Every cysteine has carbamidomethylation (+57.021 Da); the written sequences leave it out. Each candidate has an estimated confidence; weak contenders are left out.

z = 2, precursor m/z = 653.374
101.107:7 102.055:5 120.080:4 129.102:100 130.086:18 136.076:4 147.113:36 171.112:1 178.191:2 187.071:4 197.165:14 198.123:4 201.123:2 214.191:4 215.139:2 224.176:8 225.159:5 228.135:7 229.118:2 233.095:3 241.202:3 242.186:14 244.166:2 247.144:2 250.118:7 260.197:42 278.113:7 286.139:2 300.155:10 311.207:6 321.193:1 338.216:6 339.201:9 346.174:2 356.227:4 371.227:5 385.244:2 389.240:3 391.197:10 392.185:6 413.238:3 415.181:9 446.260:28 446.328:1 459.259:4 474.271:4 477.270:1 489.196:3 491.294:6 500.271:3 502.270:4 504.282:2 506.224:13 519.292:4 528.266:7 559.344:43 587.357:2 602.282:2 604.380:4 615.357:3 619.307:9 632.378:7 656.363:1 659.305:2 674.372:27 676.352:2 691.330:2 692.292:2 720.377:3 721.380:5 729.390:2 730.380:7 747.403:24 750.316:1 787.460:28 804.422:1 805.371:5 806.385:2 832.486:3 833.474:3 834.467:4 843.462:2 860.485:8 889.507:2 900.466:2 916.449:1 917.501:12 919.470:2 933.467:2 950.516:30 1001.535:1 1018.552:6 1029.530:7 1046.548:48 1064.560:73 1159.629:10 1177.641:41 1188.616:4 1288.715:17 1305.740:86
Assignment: KLNYLDIGEIK (prob. 99%)
Modifications: none; Share of listed intensity explained: 85%; Backbone bonds with an ion: 10 of 10; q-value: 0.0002; Precursor neutral mass: 1304.733 Da
Assignments:
- 101.107: a1
- 102.055: imm. E
- 129.102: y1-H2O
- 130.086: y1-NH3
- 136.076: imm. Y
- 147.113: y1
- 171.112: IG internal
- 187.071: GE internal
- 201.123: LD-CO internal
- 214.191: a2
- 224.176: b2-H2O
- 225.159: b2-NH3
- 228.135: LN internal
- 229.118: LD internal
- 242.186: b2
- 250.118: NY-CO internal
- 260.197: y2
- 278.113: NY internal
- 286.139: DIG internal
- 300.155: IGE internal
- 338.216: b3-H2O
- 339.201: b3-NH3
- 356.227: b3
- 371.227: y3-H2O
- 389.240: y3
- 391.197: LNY internal
- 413.238: IGEI internal
- 415.181: DIGE internal
- 446.260: y4
- 459.259: b8^2
- 491.294: a4
- 502.270: b4-NH3
- 504.282: LNYL internal
- 506.224: NYLD internal
- 519.292: b4
- 559.344: y5
- 604.380: a5
- 632.378: b5
- 656.363: y6-H2O
- 674.372: y6
- 729.390: b6-H2O
- 730.380: b6-NH3
- 747.403: b6
- 787.460: y7
- 832.486: a7
- 843.462: b7-NH3
- 860.485: b7
- 889.507: a8
- 917.501: b8
- 950.516: y8
- 1018.552: a9
- 1029.530: b9-NH3
- 1046.548: b9
- 1064.560: y9
- 1159.629: b10
- 1177.641: y10
- 1305.740: prec

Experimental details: Digested with trypsin. Note that the instrument was Orbitrap Fusion Lumos.